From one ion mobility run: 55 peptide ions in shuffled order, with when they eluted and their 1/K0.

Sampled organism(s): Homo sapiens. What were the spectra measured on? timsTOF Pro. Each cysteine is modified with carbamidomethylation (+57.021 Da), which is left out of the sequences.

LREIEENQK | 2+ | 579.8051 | 14.3 min | 0.897
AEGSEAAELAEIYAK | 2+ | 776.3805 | 59.0 min | 1.037
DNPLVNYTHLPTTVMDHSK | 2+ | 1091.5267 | 65.1 min | 1.212
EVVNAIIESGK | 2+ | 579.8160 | 44.6 min | 0.905
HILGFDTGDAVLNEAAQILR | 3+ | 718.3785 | 99.9 min | 0.898
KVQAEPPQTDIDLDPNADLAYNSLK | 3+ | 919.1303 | 67.3 min | 1.025
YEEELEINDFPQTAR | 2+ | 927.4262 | 61.9 min | 1.112
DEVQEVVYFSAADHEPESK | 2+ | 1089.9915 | 58.7 min | 1.270
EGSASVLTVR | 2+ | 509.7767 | 34.4 min | 0.836
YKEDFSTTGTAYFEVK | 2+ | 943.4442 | 54.9 min | 1.132
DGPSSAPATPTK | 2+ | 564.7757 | 21.1 min | 0.851
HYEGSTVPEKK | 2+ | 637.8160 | 1.2 min | 0.940
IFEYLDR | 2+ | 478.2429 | 51.7 min | 0.823
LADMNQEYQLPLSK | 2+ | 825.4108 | 60.4 min | 1.050
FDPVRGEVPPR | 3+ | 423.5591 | 36.2 min | 0.760
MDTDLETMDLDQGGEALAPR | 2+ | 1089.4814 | 70.7 min | 1.203
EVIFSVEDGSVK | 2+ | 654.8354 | 55.4 min | 0.947
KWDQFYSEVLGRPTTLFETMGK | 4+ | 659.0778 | 86.7 min | 0.888
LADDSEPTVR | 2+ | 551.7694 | 26.4 min | 0.877
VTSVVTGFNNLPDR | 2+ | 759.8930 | 56.5 min | 1.011
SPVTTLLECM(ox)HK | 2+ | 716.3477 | 49.3 min | 0.991
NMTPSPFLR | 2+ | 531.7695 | 49.3 min | 0.845
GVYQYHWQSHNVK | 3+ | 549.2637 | 28.7 min | 0.832
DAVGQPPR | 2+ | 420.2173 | 17.7 min | 0.773
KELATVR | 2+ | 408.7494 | 2.2 min | 0.775
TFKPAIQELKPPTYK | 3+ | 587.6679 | 48.3 min | 0.948
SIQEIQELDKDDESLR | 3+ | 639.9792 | 51.5 min | 0.891
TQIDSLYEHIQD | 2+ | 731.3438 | 56.1 min | 1.000
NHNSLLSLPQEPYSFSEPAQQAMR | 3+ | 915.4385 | 72.5 min | 1.002
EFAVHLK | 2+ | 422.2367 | 33.2 min | 0.791
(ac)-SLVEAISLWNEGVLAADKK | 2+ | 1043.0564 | 107.2 min | 1.266
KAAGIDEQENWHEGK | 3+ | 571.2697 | 23.7 min | 0.821
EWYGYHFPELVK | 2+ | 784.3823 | 69.2 min | 1.045
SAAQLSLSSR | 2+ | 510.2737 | 30.6 min | 0.837
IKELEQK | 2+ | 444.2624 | 4.2 min | 0.790
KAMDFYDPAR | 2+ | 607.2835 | 37.3 min | 0.893
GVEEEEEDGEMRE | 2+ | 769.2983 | 30.1 min | 0.972
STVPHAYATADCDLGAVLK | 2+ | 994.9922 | 57.4 min | 1.203
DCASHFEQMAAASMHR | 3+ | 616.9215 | 48.4 min | 0.888
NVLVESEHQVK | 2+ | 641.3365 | 26.3 min | 0.967
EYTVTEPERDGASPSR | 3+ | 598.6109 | 29.2 min | 0.860
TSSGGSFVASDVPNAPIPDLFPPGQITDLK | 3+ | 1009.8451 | 98.5 min | 1.080
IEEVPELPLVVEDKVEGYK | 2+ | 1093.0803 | 78.0 min | 1.272
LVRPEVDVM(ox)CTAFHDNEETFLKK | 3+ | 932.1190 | 71.6 min | 1.124
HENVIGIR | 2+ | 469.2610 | 23.9 min | 0.838
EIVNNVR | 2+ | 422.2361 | 21.3 min | 0.793
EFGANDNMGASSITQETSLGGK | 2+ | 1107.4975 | 57.0 min | 1.200
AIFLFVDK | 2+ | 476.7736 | 70.7 min | 0.812
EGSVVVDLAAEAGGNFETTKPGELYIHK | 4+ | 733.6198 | 74.8 min | 0.977
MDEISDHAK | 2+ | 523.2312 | 16.2 min | 0.850
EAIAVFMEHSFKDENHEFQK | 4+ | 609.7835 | 57.7 min | 0.860
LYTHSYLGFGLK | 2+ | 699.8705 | 55.4 min | 1.017
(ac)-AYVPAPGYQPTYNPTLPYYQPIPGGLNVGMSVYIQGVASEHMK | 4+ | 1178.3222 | 104.8 min | 1.089
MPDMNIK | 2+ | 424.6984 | 36.7 min | 0.795
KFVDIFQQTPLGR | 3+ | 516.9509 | 67.7 min | 0.828